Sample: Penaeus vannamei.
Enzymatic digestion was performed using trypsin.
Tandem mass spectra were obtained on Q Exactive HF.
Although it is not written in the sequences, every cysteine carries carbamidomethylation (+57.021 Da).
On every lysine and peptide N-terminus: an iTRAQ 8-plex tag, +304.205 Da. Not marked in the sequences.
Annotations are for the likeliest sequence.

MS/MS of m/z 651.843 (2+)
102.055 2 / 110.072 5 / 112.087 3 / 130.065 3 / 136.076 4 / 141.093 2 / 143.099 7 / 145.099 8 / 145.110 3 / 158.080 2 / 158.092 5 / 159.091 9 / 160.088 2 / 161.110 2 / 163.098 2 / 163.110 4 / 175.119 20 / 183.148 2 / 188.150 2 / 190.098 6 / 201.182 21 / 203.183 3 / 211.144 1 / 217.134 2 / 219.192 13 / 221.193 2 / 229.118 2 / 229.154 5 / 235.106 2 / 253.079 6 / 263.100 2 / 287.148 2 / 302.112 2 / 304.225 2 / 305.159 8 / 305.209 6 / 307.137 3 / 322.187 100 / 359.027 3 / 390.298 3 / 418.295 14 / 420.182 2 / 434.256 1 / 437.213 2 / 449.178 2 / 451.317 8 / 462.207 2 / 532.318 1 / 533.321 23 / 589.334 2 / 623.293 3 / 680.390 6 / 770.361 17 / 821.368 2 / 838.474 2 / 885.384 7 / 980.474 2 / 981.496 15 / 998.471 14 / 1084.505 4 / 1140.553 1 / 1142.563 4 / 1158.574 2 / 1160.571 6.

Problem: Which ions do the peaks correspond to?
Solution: 175.119 = y1 +R, 322.187 = y2 +F, 437.213 = y3 +D, 623.293 = y4 +W, 770.361 = y5 +F, 885.384 = y6 +D, 418.295 = b1 +L, 533.321 = b2 +D, 680.390 = b3 +F, 981.496 = b5 +WD, 158.092 = y1-NH3, 305.159 = y2-NH3, 420.182 = y3-NH3, 390.298 = a1, 235.106 = int(DF-CO), 263.100 = int(DF), 302.112 = int(WD), 449.178 = int(DFW), 112.087 = imm. R-NH3, 159.091 = imm. W

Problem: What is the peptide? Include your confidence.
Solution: LDFWDFR (confident)

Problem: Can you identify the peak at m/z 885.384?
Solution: The peak at m/z 885.384 comes from y6, that is, the last 6 residues (DFWDFR), charge 1+.

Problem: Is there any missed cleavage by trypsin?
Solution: No missed sites.

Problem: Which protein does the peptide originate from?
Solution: Peptidase M3A/M3B catalytic domain-containing protein (C7M84_019277, A0A3R7PE80), residues 320 to 326.